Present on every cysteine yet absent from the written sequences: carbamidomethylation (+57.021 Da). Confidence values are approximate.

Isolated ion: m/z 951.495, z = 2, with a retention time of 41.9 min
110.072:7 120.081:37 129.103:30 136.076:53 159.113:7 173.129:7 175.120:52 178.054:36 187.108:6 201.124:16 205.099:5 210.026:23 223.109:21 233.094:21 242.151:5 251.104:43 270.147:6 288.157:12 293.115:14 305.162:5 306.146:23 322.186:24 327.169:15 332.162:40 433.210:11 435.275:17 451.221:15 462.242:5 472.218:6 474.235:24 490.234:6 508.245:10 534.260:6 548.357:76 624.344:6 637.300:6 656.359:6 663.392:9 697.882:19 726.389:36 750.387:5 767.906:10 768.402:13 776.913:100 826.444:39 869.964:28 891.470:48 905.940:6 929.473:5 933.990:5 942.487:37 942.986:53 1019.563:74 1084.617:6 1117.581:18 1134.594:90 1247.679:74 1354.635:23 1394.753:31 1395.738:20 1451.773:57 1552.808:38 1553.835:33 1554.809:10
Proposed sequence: YSVTGFLDKNNDLLFR
Est. probability: 99%
Molecular formula: C87H132N22O26
Matched intensity: 84%
From protein: Unconventional myosin-Ic (MYO1C, O00159)
Organism: Homo sapiens
Precursor neutral mass: 1900.975 Da
Marked peaks:
110.072 7 none
120.081 37 immonium F
129.103 30 none
136.076 53 immonium Y
159.113 7 int(SV-CO)
173.129 7 int(VT-CO)
175.120 52 y1
178.054 36 none
187.108 6 int(SV)
201.124 16 int(VT)
205.099 5 int(GF)
210.026 23 none
223.109 21 a2
233.094 21 b2-H2O
242.151 5 none
251.104 43 b2
270.147 6 int(SVT-H2O)
288.157 12 int(SVT)
293.115 14 none
305.162 5 y2-NH3
306.146 23 int(TGF)
322.186 24 y2
327.169 15 none
332.162 40 b3-H2O
433.210 11 b4-H2O
435.275 17 y3
451.221 15 b4
462.242 5 none
472.218 6 int(DKNN)
474.235 24 none
490.234 6 b5-H2O
508.245 10 b5
534.260 6 none
548.357 76 y4
624.344 6 y10^2+
637.300 6 b6-H2O
656.359 6 none
663.392 9 y5
697.882 19 y11^2+
726.389 36 y12^2+
750.387 5 b7-H2O
767.906 10 y13-H2O^2+
768.402 13 b7
776.913 100 y13^2+
826.444 39 y14^2+
869.964 28 y15^2+
891.470 48 y7
905.940 6 none
929.473 5 none
933.990 5 none
942.487 37 p-H2O^2+
942.986 53 p-NH3^2+
1019.563 74 y8
1084.617 6 none
1117.581 18 y9-NH3
1134.594 90 y9
1247.679 74 y10
1354.635 23 b12
1394.753 31 y11
1395.738 20 none
1451.773 57 y12
1552.808 38 y13
1553.835 33 none
1554.809 10 none

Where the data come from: Species: Homo sapiens. Experimental condition: strain: HUVEC; material: endothelial cell lysate immunoprecipitate; treatment: untreated; time: 0 min; extract: control IP (mouse IgG); method: nanoLC-MS/MS Q Exactive, label-free DDA. For these spectra the fragmentation method was HCD.